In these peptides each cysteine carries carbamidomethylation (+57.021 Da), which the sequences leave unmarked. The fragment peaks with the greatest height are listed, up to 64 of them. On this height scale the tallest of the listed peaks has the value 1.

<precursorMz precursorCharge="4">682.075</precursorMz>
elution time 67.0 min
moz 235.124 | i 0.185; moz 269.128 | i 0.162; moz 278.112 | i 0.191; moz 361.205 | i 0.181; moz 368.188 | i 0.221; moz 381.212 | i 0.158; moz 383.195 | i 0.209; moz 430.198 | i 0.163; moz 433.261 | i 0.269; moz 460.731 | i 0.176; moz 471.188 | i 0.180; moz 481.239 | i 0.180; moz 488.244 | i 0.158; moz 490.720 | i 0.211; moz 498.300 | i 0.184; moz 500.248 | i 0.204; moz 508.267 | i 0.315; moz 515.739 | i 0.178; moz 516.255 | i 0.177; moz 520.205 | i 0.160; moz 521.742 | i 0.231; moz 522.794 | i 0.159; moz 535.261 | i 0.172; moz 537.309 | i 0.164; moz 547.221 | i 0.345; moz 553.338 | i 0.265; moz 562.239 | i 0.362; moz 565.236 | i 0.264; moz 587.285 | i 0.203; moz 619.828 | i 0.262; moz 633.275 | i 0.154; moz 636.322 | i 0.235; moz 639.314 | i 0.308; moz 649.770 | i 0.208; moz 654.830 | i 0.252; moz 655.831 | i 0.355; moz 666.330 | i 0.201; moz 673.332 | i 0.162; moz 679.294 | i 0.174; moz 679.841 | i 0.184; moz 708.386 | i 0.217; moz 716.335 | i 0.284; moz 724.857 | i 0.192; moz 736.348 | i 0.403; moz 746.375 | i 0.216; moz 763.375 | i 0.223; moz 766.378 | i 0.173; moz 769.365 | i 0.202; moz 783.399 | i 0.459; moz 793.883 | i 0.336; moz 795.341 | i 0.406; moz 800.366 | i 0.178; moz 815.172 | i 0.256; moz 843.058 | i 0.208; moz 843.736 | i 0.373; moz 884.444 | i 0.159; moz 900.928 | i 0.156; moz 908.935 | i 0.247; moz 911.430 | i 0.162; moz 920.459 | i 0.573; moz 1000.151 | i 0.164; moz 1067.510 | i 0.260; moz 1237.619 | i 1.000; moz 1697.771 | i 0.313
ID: VVPHDQSFTENYAGIFHFQFWR (0.99)
Mods: none
Elemental formula: C130H173N33O33
Explained intensity: 31%
Cleavages seen: 11 of 21
Precursor neutral mass: 2724.271 Da
Interpreted peaks: 1237.62 (y9) | 920.46 (y6) | 783.40 (y5) | 508.27 (y3) | 1697.77 (y13-17) | 433.26 (b4) | 565.24 (internal PHDQS) | 1067.51 (y7) | 654.83 (y10^2+) | 636.32 (y4) | 763.38 (b7) | 843.06 (y20^3+) | 361.21 (y2) | 460.73 (y6^2+) | 766.38 (y5-17)

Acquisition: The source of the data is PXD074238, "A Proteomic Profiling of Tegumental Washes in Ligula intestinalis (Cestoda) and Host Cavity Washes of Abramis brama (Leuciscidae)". Digestion of the proteins employed trypsin. Instrument used: timsTOF Pro.